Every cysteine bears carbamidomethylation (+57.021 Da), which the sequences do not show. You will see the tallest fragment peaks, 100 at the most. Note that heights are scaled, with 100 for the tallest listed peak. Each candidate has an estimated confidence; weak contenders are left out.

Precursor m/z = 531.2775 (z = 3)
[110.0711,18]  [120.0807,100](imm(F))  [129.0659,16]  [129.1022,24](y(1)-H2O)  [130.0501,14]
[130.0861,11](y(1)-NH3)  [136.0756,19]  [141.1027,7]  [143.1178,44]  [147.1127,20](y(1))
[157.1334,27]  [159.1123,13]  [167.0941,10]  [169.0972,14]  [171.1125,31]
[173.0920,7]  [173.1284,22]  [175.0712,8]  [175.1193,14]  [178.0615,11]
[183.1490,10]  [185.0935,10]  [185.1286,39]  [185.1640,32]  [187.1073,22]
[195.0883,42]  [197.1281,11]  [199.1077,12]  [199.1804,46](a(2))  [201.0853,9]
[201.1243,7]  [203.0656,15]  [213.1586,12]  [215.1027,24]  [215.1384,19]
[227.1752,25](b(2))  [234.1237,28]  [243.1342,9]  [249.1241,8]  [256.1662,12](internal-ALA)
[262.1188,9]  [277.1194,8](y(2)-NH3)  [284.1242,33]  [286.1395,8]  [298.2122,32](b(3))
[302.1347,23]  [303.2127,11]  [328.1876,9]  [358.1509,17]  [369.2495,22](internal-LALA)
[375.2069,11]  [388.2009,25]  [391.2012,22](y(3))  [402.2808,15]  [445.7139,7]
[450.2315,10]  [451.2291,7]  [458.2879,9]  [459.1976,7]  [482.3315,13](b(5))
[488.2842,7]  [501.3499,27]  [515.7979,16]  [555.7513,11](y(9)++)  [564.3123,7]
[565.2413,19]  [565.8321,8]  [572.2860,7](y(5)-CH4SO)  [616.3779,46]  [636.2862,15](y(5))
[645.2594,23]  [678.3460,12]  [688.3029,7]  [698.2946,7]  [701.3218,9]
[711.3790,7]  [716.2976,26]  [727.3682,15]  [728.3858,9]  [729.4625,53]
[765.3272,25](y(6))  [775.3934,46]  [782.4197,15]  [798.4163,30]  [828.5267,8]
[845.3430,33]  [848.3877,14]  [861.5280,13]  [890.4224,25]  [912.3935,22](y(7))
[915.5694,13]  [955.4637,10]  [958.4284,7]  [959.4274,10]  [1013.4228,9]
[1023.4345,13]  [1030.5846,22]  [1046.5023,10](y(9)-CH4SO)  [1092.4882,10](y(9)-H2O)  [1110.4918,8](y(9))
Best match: ILALAPTFEMNPM[Oxidation]K
Conf.: 65%
Other contenders: ILALAPTFEM[Oxidation]NPMK (35%)
Positional isomers that this scan does not fully resolve.
Neutral mass: 1590.811 Da

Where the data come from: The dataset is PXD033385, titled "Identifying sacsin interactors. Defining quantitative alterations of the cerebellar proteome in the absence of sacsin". The study covers Homo sapiens and Mus musculus. Experimental condition: strain: C57BL/6; material: cerebellum; genotype: wild type; extract: whole tissue lysate (8 M urea); method: Orbitrap Exploris 480. Enzyme used for proteolysis: trypsin. Fragmentation | HCD.